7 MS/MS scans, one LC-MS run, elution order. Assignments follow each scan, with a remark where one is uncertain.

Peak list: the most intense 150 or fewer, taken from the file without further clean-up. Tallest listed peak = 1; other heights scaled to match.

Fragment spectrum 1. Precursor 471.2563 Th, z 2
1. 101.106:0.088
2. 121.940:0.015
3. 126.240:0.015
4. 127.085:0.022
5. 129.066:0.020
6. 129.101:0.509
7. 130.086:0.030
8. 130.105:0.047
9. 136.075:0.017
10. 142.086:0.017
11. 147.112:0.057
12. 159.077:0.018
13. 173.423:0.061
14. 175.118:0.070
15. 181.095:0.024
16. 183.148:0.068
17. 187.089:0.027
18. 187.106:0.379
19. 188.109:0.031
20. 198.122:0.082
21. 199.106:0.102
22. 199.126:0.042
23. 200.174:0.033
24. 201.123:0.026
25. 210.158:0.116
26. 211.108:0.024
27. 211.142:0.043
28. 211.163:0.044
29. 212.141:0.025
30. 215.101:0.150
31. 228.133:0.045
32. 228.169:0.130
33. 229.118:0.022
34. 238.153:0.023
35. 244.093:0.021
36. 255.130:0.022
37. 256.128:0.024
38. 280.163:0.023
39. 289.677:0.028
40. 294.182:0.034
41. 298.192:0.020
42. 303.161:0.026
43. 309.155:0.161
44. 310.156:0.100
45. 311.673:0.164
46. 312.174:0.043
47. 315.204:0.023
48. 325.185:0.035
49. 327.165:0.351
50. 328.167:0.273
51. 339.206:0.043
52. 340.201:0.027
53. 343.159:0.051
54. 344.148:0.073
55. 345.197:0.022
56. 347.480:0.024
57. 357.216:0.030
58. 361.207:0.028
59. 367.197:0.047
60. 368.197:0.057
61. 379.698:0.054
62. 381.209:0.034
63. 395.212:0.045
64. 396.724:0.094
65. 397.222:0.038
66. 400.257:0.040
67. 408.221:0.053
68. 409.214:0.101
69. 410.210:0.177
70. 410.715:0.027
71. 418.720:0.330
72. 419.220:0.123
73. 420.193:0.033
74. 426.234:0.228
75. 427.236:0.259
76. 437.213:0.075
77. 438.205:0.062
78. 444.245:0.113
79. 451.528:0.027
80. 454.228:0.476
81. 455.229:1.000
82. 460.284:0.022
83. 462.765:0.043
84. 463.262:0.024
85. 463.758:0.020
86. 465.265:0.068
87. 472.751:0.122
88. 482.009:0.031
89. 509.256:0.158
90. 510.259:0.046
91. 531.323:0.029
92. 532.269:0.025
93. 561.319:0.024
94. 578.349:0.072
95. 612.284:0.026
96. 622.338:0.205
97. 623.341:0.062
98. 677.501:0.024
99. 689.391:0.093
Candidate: unknown

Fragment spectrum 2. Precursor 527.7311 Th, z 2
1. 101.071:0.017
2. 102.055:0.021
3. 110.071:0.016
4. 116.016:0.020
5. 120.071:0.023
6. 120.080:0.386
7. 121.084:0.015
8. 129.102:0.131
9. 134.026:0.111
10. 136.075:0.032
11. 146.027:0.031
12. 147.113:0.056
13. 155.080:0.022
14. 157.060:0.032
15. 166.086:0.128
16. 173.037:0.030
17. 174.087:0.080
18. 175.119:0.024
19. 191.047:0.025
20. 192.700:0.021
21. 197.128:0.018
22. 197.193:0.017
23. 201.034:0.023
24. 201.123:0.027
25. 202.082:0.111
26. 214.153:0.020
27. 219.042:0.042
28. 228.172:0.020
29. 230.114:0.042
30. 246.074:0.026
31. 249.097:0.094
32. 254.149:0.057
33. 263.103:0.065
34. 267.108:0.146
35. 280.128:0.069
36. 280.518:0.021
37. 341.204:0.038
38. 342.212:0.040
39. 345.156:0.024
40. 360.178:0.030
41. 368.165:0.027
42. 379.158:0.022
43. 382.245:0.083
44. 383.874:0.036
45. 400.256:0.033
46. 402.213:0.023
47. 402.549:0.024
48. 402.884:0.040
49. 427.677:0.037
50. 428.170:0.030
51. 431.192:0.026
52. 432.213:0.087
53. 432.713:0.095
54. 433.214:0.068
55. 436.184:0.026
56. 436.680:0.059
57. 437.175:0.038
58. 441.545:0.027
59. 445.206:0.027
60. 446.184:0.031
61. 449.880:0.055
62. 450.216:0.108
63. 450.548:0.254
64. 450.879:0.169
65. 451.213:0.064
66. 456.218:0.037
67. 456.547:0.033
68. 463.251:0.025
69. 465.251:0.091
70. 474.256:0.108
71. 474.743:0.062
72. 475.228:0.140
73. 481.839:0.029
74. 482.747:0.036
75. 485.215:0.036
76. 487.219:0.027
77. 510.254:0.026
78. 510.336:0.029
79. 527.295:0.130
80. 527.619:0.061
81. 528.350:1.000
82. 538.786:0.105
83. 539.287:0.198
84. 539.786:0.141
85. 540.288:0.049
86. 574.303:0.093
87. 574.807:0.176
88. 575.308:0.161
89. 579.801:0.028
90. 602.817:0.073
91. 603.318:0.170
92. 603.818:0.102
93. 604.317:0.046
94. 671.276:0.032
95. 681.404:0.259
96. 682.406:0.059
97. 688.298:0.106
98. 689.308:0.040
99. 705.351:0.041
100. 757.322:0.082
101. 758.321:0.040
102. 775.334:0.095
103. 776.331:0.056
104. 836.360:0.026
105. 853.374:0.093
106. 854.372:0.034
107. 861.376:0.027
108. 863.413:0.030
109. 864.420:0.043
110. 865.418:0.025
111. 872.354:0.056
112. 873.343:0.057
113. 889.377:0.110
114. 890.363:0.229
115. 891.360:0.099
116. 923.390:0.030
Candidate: no reliable match

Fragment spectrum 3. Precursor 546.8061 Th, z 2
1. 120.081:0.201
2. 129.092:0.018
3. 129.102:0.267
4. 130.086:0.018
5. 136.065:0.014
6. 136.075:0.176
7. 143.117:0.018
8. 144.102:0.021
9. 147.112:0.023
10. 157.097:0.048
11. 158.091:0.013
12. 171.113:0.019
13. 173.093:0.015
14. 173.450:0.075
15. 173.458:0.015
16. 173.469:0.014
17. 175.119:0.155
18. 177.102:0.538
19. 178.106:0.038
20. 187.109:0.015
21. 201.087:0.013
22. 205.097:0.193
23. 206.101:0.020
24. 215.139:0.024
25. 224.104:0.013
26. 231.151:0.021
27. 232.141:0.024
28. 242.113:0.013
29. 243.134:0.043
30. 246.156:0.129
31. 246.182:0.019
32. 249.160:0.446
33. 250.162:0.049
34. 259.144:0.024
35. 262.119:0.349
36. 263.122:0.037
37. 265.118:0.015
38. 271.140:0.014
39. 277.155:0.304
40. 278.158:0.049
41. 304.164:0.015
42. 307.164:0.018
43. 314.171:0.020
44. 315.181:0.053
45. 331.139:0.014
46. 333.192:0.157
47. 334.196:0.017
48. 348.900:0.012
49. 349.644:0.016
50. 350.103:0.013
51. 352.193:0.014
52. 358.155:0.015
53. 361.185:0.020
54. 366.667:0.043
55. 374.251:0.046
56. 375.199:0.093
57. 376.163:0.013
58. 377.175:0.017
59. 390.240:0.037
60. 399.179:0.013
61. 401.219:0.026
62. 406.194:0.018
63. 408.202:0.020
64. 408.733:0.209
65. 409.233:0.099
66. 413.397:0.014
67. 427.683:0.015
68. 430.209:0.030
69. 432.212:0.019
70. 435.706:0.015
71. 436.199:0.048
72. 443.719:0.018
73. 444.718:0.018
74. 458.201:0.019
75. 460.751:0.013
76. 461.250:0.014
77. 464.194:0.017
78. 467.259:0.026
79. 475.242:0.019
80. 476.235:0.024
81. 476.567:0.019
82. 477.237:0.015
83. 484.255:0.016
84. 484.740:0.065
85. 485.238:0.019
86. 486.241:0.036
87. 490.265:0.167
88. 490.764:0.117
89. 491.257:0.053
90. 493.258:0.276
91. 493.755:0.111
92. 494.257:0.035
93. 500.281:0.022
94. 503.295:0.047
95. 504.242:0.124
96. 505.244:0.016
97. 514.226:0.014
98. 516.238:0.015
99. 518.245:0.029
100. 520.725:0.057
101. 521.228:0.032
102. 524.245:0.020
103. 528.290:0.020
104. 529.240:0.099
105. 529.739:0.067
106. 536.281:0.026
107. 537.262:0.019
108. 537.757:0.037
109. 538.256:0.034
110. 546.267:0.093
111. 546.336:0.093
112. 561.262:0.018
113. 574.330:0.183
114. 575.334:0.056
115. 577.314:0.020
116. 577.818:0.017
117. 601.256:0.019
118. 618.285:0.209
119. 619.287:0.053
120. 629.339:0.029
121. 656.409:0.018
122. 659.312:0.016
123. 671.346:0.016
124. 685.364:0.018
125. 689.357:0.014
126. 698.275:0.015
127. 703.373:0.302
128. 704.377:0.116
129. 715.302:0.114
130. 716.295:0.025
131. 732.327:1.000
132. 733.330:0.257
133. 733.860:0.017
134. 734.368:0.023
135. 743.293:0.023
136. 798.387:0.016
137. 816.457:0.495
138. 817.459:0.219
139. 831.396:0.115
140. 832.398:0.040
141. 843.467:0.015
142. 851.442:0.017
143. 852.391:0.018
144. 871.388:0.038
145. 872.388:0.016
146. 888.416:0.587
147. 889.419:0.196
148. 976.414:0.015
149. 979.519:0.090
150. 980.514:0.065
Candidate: IYLEAEAKR
Posterior probability: 0.98
Other contenders: -
Calculated mass: 1091.5975 Da
Bond coverage: 7 of 8
Ion assignments:
* 816.457 = y7
* 249.160 = a2
* 277.155 = b2
* 703.373 = y6
* 817.459 = y7 isotope
* 408.733 = y7 2+
* 574.330 = y5
* 136.075 = imm Y
* 490.265 = y8 2+
* 175.119 = y1
* 490.764 = y8 2+ isotope
* 704.377 = y6 isotope
* 409.233 = y7 2+ isotope
* 979.519 = y8
* 980.514 = y8 isotope
* 575.334 = y5 isotope
* 250.162 = a2 isotope
* 278.158 = b2 isotope
* 503.295 = y4
* 374.251 = y3
* 390.240 = b3
* 259.144 = b2-H2O
* 314.171 = internal LEA
* 685.364 = y6-H2O
* 406.194 = internal YLE
* 477.237 = internal YLEA
* 352.193 = y6 2+
* 158.091 = y1-NH3
Probably mixed in: GFGVNNEEAR (2+), giving b2 205.097, y2 246.156, b3 262.119, b4 361.185, y3 375.199, y4 504.242, y5 618.285, y6 732.327, y7 831.396, y8 888.416

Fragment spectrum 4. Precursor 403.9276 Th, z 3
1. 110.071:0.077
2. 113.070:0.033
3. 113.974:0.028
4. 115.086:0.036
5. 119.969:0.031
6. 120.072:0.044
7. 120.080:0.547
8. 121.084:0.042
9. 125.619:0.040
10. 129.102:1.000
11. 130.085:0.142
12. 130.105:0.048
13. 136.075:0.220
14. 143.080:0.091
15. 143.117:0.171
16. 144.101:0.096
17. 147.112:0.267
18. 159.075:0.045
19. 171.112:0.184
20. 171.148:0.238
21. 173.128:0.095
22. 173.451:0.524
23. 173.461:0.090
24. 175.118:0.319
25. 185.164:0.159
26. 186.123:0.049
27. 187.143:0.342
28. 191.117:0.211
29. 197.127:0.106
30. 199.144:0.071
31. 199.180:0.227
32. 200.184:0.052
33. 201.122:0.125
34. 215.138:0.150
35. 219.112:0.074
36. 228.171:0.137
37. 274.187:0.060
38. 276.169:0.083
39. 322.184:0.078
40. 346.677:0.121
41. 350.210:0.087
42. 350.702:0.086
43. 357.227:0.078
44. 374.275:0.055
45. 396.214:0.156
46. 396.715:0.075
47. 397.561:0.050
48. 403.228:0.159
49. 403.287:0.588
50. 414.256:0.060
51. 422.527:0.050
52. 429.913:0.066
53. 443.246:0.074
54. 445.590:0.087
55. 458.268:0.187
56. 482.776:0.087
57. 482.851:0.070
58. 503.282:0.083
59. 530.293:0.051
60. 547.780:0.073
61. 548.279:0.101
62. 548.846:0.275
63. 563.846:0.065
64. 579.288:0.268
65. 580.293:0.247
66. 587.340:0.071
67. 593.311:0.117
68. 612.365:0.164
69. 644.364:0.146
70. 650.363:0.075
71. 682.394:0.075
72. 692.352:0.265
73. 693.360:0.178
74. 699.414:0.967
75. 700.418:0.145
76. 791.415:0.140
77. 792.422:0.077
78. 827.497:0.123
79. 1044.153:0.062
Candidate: LGIVKPVTQVR
Posterior probability: 0.90
Other contenders: -
Calculated mass: 1208.7605 Da
Bond coverage: 6 of 10
Ion assignments:
* 699.414 = y6
* 175.118 = y1
* 548.846 = y10 2+
* 171.112 = b2
* 143.117 = a2
* 700.418 = y6 isotope
* 827.497 = y7
* 350.210 = y6 2+
* 682.394 = y6-NH3
* 274.187 = y2
* 414.256 = y7 2+

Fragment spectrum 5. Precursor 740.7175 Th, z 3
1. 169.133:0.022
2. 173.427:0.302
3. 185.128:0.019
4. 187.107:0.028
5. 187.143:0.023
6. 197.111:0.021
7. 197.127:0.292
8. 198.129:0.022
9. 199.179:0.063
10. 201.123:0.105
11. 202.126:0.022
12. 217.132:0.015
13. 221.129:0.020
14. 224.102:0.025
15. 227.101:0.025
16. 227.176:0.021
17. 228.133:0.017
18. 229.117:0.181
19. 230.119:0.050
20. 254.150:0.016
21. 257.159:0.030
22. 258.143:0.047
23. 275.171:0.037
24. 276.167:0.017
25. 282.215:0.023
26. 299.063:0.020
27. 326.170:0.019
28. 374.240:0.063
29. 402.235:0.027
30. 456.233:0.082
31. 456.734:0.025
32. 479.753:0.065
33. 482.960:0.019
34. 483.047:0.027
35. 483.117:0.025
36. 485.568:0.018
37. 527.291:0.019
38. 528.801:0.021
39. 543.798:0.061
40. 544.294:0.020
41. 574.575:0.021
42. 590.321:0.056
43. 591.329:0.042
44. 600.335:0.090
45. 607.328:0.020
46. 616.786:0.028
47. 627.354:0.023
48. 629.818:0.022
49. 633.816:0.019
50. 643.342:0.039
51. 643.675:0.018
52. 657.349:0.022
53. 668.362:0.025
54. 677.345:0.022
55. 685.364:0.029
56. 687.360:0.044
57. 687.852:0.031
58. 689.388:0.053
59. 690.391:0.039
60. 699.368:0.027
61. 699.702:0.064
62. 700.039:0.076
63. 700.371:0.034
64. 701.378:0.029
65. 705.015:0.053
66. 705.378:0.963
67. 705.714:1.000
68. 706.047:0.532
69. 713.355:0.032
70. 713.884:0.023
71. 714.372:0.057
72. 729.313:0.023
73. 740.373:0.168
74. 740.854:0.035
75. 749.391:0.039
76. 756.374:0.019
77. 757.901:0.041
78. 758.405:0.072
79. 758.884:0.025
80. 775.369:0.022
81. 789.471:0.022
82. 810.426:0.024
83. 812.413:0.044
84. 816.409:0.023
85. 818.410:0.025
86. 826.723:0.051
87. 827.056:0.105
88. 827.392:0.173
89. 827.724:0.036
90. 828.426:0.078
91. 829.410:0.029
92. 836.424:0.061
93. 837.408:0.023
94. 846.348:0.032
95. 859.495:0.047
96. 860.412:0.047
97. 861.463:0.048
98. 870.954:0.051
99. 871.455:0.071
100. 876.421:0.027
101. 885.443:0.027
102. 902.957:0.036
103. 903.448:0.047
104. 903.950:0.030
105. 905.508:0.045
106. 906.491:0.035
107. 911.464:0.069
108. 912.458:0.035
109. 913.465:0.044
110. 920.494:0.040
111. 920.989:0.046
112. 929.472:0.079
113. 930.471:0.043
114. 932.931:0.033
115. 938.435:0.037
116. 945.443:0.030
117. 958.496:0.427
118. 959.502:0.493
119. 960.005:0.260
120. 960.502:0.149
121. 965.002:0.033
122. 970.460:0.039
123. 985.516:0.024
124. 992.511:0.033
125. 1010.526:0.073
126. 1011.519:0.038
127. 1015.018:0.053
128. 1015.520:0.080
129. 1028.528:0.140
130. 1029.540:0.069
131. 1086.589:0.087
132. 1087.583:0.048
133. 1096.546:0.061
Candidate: unknown

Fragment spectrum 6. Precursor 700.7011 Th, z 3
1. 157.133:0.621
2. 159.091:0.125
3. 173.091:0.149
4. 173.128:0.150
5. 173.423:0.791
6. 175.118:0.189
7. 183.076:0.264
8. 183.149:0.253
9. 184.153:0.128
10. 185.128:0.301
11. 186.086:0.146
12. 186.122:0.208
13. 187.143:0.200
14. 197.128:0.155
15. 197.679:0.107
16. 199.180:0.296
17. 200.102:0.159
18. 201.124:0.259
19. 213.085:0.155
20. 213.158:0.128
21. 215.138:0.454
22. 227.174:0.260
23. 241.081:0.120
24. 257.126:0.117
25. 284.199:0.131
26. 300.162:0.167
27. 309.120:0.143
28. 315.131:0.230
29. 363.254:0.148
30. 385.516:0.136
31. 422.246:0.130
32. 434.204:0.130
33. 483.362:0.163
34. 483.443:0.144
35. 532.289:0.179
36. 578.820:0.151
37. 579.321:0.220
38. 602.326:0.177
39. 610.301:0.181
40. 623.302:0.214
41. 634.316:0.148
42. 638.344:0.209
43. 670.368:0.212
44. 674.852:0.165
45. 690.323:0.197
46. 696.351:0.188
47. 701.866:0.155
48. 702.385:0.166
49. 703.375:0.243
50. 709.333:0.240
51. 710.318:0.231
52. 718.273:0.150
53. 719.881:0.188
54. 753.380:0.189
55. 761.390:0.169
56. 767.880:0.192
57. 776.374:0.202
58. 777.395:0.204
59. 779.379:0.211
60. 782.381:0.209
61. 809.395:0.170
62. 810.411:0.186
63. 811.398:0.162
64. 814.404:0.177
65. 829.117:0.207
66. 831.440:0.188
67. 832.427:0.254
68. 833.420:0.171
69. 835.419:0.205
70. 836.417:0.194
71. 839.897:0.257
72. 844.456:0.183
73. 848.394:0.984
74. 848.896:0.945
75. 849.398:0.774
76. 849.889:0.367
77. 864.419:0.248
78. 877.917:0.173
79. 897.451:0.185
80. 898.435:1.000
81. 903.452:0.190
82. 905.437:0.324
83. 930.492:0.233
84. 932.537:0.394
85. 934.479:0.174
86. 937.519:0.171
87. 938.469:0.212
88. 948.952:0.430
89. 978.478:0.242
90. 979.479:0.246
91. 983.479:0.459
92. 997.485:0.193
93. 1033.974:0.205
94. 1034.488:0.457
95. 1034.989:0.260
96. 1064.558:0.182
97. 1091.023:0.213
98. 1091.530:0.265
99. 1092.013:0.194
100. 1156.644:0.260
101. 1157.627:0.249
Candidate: unassigned

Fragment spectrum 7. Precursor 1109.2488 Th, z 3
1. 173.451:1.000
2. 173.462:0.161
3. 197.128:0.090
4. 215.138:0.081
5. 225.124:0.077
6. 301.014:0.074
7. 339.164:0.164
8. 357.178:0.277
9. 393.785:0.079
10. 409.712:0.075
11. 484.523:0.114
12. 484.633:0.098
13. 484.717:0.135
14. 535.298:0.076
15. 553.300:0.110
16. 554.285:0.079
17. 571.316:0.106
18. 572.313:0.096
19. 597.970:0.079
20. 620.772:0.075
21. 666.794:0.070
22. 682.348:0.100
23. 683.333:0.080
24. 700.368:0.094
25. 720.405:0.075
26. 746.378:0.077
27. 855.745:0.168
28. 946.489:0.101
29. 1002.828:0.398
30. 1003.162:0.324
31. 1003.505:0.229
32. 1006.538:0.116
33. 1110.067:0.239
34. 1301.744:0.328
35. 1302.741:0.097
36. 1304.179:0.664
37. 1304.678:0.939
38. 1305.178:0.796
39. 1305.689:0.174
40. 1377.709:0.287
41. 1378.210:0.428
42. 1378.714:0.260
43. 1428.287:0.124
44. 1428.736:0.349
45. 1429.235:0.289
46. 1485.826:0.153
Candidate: none found

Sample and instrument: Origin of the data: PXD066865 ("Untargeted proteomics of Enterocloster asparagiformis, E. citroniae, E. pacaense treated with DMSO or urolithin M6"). Study of urolithin metabolism by gut Enterocloster species. Cultures of E. asparagiformis, E. citroniae and E. pacaense were treated with urolithin M6 or DMSO vehicle, and untargeted proteomics was used to find proteins induced by the urolithin, leading to a 10-hydroxy urolithin dehydroxylase operon (uxd). Experimental condition: material: cell lysate; treatment: vehicle (DMSO); time: 4 h. Protease for the digest: trypsin. Note that the instrument was Orbitrap Fusion.